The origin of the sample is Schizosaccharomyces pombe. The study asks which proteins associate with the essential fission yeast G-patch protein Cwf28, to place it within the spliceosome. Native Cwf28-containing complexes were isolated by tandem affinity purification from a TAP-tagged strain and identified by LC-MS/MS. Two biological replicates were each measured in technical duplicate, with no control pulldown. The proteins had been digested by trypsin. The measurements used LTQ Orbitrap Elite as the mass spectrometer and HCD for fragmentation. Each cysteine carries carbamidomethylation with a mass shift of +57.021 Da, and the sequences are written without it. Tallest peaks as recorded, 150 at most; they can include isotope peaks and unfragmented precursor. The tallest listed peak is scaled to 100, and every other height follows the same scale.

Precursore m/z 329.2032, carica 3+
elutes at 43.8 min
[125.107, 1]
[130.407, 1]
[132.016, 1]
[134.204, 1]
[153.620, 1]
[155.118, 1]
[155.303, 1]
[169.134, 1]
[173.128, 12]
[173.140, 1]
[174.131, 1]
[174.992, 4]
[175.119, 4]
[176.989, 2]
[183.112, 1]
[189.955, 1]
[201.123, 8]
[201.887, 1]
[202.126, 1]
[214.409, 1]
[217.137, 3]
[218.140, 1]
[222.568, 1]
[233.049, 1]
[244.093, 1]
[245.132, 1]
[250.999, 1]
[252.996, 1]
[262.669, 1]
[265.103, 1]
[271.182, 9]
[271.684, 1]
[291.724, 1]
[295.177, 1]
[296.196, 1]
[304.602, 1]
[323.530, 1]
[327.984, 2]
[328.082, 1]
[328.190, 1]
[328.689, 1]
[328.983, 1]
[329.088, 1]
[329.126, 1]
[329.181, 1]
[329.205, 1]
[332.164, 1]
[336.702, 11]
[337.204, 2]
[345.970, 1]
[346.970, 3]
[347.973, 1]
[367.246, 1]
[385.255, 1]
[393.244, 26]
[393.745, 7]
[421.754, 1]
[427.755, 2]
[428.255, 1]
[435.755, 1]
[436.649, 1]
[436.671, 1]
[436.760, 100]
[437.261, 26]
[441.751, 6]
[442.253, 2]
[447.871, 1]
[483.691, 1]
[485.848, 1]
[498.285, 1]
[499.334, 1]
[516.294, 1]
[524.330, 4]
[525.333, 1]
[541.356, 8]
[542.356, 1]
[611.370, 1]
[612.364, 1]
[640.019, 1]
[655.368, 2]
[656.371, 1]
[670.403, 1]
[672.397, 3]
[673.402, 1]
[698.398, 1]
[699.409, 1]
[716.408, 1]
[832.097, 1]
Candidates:
#1 LSIMPIRR (confidence 99%)
Theoretical neutral mass: 984.5903 Da; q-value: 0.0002; Protein match: Small ribosomal subunit protein uS5 (rps2, O74892); Protein positions: 133-140; Stretches of unproven order: P5-R7
Ion assignments: y7^2+ (436.760); y7^2+ iso1 (437.261); y6^2+ (393.244); a2 (173.128); y5^2+ (336.702); y4^2+ (271.182); y4 (541.356); b2 (201.123); y6^2+ iso1 (393.745); y1 (175.119); y4-NH3 (524.330); int IM-CO (217.137); y5 (672.397); y5-NH3 (655.368); y7-H2O^2+ (427.755); y5^2+ iso1 (337.204); y4^2+ iso1 (271.684); y4 iso1 (542.356); y4-NH3^2+ (262.669); y7-H2O^2+ iso1 (428.255); y4-NH3 iso1 (525.333); precursor^3+ (329.205); int IM (245.132); b2-H2O (183.112); y5 iso1 (673.402); int SIM (332.164); int PIR (367.246); int MPIR (498.285); int IM-CO iso1 (218.140); y5-NH3 iso1 (656.371); b2 iso1 (202.126); a2 iso1 (174.131); b3-H2O (296.196); precursor-NH3^3+ (323.530)